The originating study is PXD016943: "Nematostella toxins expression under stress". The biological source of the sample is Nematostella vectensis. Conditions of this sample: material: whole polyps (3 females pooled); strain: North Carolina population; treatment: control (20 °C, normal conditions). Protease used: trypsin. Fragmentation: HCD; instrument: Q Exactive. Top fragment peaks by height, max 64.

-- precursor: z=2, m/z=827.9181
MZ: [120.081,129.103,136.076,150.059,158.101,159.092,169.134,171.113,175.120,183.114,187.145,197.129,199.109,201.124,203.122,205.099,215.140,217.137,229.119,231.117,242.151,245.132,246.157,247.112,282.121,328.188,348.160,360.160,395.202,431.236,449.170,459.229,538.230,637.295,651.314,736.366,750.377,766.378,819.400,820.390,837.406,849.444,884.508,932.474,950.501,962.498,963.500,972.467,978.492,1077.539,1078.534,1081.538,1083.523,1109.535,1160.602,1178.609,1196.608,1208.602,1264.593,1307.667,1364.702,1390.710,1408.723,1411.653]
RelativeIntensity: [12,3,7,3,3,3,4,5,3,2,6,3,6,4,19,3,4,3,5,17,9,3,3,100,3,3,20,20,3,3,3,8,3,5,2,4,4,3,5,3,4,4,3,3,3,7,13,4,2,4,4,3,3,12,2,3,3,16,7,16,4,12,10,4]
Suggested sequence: MVEVLAEEAHVVTPM
Estimated confidence: confident
Calculated monoisotopic mass: 1653.8106 Da
Precursor mass error: +6.7 ppm
Intensity explained: 64%
Backbone bonds with an ion: 10 of 14
Protein's organism: Nematostella vectensis
Peptide ends: one end was not made by the enzyme
Stretches of unproven order: M1-V2, A6-A9
Interpreted peaks:
150.059 y1
171.113 internal TP-CO
183.114 internal VT-H2O
199.109 internal TP
201.124 internal VT
203.122 a2
229.119 internal VE
231.117 b2
247.112 y2
328.188 internal VEV
348.160 y3
360.160 b3
431.236 a4
459.229 b4
819.400 p-NH3(2+)
972.467 b9
1081.538 a10
1083.523 y10
1109.535 b10
1196.608 y11
1208.602 b11
1307.667 b12
1390.710 b13-H2O
1408.723 b13